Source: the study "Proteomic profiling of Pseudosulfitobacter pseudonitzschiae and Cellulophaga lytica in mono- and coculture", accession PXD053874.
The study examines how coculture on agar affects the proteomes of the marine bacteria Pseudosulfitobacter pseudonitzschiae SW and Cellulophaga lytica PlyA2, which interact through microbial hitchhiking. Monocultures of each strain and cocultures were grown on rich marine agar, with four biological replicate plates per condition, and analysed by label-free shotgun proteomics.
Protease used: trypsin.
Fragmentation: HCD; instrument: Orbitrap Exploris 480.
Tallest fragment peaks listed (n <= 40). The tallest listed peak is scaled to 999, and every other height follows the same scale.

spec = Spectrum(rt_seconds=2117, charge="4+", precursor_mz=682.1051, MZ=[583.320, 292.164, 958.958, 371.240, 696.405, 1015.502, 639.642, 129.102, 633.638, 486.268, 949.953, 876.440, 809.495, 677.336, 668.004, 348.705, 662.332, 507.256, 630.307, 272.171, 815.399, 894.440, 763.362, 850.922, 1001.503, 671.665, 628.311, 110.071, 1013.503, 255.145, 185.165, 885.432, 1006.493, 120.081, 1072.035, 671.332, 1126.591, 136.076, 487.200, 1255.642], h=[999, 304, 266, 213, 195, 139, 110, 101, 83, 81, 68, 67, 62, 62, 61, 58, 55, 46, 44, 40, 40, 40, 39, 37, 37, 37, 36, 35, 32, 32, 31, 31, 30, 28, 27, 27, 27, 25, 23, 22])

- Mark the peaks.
  y(2) (272.171) | y(3) (371.240) | y(4) (486.268) | y(5) (583.320) | y(5) 2+ (292.164) | y(6) (696.405) | y(6) 2+ (348.705) | y(7) (809.495) | b(6) (763.362) | b(7) (876.440) | b(8) (1013.503) | b(8) 2+ (507.256) | b(9) (1126.591) | b(10) (1255.642) | b(13) 2+ (815.399) | b(14) 2+ (850.922) | b(15) 2+ (894.440) | b(16) 2+ (958.958) | b(16) 3+ (639.642) | b(17) 2+ (1015.502) | b(17) 3+ (677.336) | b(18) 2+ (1072.035) | y(2)-NH3 (255.145) | b(15)-H2O 2+ (885.432) | b(16)-H2O 2+ (949.953) | b(17)-H2O 2+ (1006.493) | H immonium (110.071) | Y immonium (136.076)

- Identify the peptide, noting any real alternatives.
  KNEDYLLHIEKMDASEILPDVPR
Confidence in the match: very strong, 99%